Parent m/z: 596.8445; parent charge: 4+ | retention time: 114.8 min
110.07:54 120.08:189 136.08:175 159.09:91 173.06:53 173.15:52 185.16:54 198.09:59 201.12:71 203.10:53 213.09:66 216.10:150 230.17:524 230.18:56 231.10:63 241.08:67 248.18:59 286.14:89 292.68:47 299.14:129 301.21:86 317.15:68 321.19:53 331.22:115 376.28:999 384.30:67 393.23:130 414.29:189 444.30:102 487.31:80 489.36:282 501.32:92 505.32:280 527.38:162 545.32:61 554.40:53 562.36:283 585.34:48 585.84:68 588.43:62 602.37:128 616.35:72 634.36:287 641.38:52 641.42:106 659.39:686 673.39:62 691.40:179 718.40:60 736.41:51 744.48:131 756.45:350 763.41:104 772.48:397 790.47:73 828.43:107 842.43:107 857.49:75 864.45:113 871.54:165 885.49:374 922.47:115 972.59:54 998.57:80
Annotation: 136.08 (Imm-Y) | 230.17 (intact tag) | 376.28 (y1+) | 393.23 (b1+) | 489.36 (y2+) | 588.43 (y3+) | 718.40 (b4-H2O+) | 736.41 (b4+) | 842.43 (b12++) | 922.47 (b6+)
Likeliest peptide: (tmt)-YLETADYAIREEIVLK(tmt)
Probability correct: 90%
Lower-ranked matches: nothing close
Mods: a TMT 6/10/11-plex tag on the N-terminus and a TMT 6/10/11-plex tag on K16
Molecular formula: C104[13C]8H180N22[15N]2O32
Calculated mass: 2383.3405 Da
Error: +3.5 ppm
Intensity explained: 27%
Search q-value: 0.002
Source protein: AP-2 complex subunit alpha-1 (AP2A1, O95782)
Position in protein: 412-427
Taxon: Homo sapiens
Neutral mass: 2383.349 Da

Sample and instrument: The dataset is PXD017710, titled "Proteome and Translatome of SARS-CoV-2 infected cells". Species sampled: Homo sapiens. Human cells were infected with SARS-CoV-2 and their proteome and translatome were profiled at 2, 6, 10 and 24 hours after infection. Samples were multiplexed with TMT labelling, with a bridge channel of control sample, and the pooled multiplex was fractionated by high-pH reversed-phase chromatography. The peptides come from proteins digested with trypsin. Instrument: Q Exactive HF (fragmentation by HCD).